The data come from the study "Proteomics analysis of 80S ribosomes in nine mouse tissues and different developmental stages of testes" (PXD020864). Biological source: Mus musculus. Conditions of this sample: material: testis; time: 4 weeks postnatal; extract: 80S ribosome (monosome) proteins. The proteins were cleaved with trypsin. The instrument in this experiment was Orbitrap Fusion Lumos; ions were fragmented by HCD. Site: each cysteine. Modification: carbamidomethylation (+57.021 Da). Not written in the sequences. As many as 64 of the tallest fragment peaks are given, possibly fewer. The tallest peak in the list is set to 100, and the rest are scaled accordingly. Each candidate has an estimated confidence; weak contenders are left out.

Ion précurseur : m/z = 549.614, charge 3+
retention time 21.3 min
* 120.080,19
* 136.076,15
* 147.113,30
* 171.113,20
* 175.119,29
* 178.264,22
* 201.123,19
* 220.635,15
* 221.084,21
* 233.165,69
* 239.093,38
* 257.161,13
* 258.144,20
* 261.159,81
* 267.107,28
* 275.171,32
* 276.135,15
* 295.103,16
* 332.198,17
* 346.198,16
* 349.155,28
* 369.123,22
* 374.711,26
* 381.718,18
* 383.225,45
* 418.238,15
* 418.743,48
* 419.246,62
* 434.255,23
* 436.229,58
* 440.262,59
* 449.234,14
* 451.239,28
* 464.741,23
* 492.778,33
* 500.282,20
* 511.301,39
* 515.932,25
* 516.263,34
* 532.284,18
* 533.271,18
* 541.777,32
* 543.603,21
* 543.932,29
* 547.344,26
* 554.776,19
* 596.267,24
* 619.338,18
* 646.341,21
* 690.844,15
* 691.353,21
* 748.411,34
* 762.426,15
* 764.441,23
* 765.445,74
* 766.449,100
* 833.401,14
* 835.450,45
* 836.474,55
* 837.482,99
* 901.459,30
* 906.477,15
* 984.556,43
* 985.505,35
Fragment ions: y1 (175.119); y4 (440.262); y4^2+ (220.635); y5 (511.301); y7^2+ (346.198); y8 (748.411); y8^2+ (374.711); y9 (835.450); y10 (906.477); y17^3+ (515.932); a2 (171.113); precursor-NH3^3+ (543.932); y17^3+ iso1 (516.263)
Top candidate: TPGNQATAASGT[Dehydrated]PAPPAR [low]
Measured neutral mass: 1645.820 Da